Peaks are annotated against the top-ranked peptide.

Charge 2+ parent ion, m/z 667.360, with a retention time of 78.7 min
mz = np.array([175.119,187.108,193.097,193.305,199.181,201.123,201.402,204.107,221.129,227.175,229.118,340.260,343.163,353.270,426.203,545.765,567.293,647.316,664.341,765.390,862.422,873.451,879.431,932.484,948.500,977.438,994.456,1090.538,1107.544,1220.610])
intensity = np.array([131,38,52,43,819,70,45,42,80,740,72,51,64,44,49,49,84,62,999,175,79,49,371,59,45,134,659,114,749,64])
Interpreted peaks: 175.119 y1, 199.181 a2, 201.123 internal LD-CO, 227.175 b2, 229.118 internal LD, 340.260 b3, 343.163 internal LDN, 545.765 y10-NH3 2+, 567.293 y5, 647.316 y6-NH3, 664.341 y6, 765.390 y7, 879.431 y8, 977.438 y9-NH3, 994.456 y9, 1107.544 y10
First choice: LLLDNTPGSFTR (0.99)
PTMs: none; Elemental formula: C59H96N16O19; Calculated mass: 1332.7038 Da; Matched intensity: 87%; Bond coverage: 7 of 11

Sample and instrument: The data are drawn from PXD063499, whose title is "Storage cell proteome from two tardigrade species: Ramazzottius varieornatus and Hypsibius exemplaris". The study's record names Ramazzottius varieornatus and Hypsibius exemplaris. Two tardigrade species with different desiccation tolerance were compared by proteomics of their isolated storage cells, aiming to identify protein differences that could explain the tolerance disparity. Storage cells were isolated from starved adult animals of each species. Recorded for this sample: material: storage cells; treatment: starved 48 h. Proteins were proteolysed with trypsin. The instrument was Orbitrap Exploris 480, and the fragmentation method was HCD.